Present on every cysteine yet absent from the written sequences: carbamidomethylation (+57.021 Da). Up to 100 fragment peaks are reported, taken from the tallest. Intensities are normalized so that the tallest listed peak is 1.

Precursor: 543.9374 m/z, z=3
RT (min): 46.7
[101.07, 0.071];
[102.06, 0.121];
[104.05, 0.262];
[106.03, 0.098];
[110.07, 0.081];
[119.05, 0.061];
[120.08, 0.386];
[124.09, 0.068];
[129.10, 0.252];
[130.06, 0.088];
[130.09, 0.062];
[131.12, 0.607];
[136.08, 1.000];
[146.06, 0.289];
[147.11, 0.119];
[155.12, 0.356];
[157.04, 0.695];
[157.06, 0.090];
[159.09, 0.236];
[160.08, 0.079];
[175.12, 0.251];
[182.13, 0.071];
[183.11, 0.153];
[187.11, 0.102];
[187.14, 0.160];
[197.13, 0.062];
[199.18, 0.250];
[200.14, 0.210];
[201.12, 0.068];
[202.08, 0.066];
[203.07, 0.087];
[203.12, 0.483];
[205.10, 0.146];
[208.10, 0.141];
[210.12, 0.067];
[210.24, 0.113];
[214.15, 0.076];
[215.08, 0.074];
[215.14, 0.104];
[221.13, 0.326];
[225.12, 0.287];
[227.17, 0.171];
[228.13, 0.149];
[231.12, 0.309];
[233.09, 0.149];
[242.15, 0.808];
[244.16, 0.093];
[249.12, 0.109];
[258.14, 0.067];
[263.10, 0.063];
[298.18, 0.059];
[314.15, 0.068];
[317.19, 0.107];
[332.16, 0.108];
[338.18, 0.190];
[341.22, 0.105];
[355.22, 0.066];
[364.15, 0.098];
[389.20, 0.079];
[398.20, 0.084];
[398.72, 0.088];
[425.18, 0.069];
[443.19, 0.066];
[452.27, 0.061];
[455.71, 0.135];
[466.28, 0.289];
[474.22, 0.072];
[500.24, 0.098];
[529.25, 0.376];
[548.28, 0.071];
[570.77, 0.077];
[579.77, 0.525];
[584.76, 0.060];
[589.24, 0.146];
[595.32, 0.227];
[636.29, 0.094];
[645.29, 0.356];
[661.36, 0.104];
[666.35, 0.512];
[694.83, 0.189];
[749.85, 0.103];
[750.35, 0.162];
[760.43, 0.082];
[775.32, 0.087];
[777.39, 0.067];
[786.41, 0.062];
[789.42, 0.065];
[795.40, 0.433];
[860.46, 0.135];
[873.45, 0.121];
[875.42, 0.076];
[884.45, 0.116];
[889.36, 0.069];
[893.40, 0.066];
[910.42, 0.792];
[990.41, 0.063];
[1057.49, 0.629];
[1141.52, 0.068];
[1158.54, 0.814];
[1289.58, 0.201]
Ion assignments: y1 +R 175.12 | y2 +Y 338.18 | y3 +K 466.28 | y4 +E 595.32 | y5 +A 666.35 | y6 +E 795.40 | y6(2+) 398.20 | y7 +D 910.42 | y7(2+) 455.71 | y8 +F 1057.49 | y8(2+) 529.25 | y9 +T 1158.54 | y9(2+) 579.77 | y10 +M 1289.58 | y10(2+) 645.29 | y11(2+) +V 694.83 | b2 +IQ 242.15 | b3 +V 341.22 | y6-H2O 777.39 | y6-H2O(2+) 389.20 | y7-NH3 893.40 | y9-NH3 1141.52 | y9-H2O(2+) 570.77 | y10-H2O(2+) 636.29 | y12-H2O(2+) 749.85 | y12-NH3(2+) 750.35 | b2-NH3 225.12 | a2 214.15 | int. QV-CO 200.14 | int. VM-CO 203.12 | int. MT-CO 205.10 | int. MT-H2O 215.08 | int. TF-CO 221.13 | int. QV 228.13 | int. VM 231.12 | int. MT 233.09 | int. TF 249.12 | int. EK 258.14 | int. FD 263.10 | int. VMT-H2O 314.15 | int. VMT 332.16 | int. TFD 364.15 | Q immonium 101.07 | E immonium 102.06 | M immonium 104.05 | F immonium 120.08 | Y immonium 136.08
Likeliest peptide: IQVMTFDEAEKYR 99%
Chemical formula: C72H112N18O23S | Explained intensity: 64% | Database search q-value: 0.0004 | Source protein: Catalase (LOC116300772, A0A6P8IFP3) | Location: 278-290 | Precursor neutral mass: 1628.790 Da | Residues the ladder does not order: I1-Q2

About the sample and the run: The sample was sourced from Actinia fragacea. Experimental condition: material: nematocysts; extract: SDT buffer protein extract, trypsin digest. Protease: trypsin. Acquisition was done on Q Exactive HF.